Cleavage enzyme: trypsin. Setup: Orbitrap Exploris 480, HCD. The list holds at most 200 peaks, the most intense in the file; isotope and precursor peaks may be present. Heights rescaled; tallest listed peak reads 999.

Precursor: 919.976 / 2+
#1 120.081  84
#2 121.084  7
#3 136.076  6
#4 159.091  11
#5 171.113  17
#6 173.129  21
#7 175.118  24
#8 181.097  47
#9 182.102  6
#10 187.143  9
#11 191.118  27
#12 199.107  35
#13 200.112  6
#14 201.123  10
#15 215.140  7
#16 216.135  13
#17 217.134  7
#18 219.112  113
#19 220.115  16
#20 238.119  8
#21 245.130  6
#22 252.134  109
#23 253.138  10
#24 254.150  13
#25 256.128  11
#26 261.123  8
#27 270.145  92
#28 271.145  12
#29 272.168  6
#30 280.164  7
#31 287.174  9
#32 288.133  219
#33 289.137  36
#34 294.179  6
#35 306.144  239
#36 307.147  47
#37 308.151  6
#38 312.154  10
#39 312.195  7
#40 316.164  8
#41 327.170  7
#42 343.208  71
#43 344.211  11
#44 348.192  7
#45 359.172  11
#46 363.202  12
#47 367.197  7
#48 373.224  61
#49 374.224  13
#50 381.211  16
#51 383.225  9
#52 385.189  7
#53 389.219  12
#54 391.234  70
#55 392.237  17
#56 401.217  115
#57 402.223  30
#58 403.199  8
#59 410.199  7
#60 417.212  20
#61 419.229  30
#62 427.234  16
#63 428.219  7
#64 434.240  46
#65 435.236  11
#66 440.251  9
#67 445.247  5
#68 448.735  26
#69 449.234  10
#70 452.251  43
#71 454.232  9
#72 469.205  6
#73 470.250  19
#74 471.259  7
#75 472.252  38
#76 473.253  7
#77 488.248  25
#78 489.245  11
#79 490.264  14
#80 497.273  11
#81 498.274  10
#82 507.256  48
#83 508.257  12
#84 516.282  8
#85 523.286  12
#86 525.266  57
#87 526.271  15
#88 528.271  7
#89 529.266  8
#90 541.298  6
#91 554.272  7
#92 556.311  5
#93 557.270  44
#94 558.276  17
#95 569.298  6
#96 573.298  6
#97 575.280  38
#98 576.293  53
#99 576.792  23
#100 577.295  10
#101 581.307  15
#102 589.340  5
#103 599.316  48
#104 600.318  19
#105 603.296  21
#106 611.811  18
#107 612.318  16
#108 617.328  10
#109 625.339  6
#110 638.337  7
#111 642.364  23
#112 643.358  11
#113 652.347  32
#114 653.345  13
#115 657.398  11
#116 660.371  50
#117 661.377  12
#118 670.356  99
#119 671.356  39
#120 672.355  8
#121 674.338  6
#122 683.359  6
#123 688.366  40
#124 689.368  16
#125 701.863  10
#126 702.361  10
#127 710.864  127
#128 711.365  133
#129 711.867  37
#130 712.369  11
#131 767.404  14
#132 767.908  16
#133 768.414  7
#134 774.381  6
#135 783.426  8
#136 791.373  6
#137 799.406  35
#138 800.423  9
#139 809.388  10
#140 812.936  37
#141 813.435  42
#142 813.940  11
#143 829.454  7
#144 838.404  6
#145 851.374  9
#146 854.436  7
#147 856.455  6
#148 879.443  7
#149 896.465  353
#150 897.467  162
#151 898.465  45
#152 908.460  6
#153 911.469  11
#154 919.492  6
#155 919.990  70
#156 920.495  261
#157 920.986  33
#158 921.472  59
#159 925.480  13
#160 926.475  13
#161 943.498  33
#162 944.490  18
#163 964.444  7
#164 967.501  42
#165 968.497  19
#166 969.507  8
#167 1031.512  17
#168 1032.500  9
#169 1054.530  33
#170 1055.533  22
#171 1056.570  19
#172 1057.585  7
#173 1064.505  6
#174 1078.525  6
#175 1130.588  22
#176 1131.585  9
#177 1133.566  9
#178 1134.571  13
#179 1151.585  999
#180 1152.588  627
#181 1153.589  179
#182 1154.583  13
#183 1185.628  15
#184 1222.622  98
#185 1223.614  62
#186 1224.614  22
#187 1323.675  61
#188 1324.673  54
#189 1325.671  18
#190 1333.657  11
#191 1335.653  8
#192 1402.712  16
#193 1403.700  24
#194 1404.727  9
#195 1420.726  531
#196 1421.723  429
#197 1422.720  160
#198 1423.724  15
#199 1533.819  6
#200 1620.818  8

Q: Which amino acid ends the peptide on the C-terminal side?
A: Arginine, i.e. R.

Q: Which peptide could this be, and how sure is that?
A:
- FASLPTAPSAPPVMEPAR	99%

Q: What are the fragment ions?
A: 175.118 is y(1) | 343.208 is y(3) | 472.252 is y(4) | 603.296 is y(5) | 799.406 is y(7) | 896.465 is y(8) | 967.501 is y(9) | 1054.530 is y(10) | 1151.585 is y(11) | 576.293 is y(11)++ | 1222.622 is y(12) | 611.811 is y(12)++ | 1323.675 is y(13) | 1420.726 is y(14) | 710.864 is y(14)++ | 1533.819 is y(15) | 767.404 is y(15)++ | 1620.818 is y(16) | 219.112 is b(2) | 306.144 is b(3) | 419.229 is b(4) | 516.282 is b(5) | 617.328 is b(6) | 688.366 is b(7) | 943.498 is b(10) | 454.232 is y(4)-H2O | 879.443 is y(8)-NH3 | 1133.566 is y(11)-H2O | 1134.571 is y(11)-NH3 | 1402.712 is y(14)-H2O | 1403.700 is y(14)-NH3 | 701.863 is y(14)-H2O++ | 288.133 is b(3)-H2O | 401.217 is b(4)-H2O | 599.316 is b(6)-H2O | 670.356 is b(7)-H2O | 854.436 is b(9)-H2O | 925.480 is b(10)-H2O | 191.118 is a(2) | 391.234 is a(4) | 660.371 is a(7) | 911.469 is prec-NH3++ | 171.113 is int. PT-CO | 173.129 is int. SL-CO | 181.097 is int. PT-H2O | 199.107 is int. PT | 201.123 is int. SL | 238.119 is int. APS-H2O | 252.134 is int. PTA-H2O | 256.128 is int. APS | 270.145 is int. PTA | 294.179 is int. PPV | 367.197 is int. PTAP | 383.225 is int. LPTA | 525.266 is int. PTAPSA | 120.081 is imm. F | 121.084 is imm. F isotope | 182.102 is int. PT-H2O isotope | 200.112 is int. PT isotope | 220.115 is b(2) isotope | 253.138 is int. PTA-H2O isotope | 271.145 is int. PTA isotope | 289.137 is b(3)-H2O isotope | 307.147 is b(3) isotope | 308.151 is b(3) 2nd isotope | 344.211 is y(3) isotope | 392.237 is a(4) isotope | 402.223 is b(4)-H2O isotope | 473.253 is y(4) isotope | 526.271 is int. PTAPSA isotope | 576.792 is y(11)++ isotope | 577.295 is y(11)++ 2nd isotope | 600.318 is b(6)-H2O isotope | 612.318 is y(12)++ isotope | 661.377 is a(7) isotope | 671.356 is b(7)-H2O isotope | 672.355 is b(7)-H2O 2nd isotope | 689.368 is b(7) isotope | 702.361 is y(14)-H2O++ isotope | 711.365 is y(14)++ isotope | 711.867 is y(14)++ 2nd isotope | 712.369 is y(14)++ 3rd isotope | 767.908 is y(15)++ isotope | 768.414 is y(15)++ 2nd isotope | 897.467 is y(8) isotope | 898.465 is y(8) 2nd isotope | 926.475 is b(10)-H2O isotope | 968.497 is y(9) isotope | 969.507 is y(9) 2nd isotope | 1055.533 is y(10) isotope | 1152.588 is y(11) isotope | 1153.589 is y(11) 2nd isotope | 1154.583 is y(11) 3rd isotope | 1324.673 is y(13) isotope | 1325.671 is y(13) 2nd isotope | 1421.723 is y(14) isotope | 1422.720 is y(14) 2nd isotope | 1423.724 is y(14) 3rd isotope

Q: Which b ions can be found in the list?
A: b2, b3, b4, b5, b6, b7 and b10.

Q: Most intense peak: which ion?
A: m/z 1151.585 is identified as y(11), representing the last 11 residues (PSAPPVMEPAR), charge 1+.

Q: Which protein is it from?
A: Peptidase (RL1061, Q1MKE7, Rhizobium johnstonii), residues 206 to 223; the same sequence is also encoded elsewhere (other genes: 8).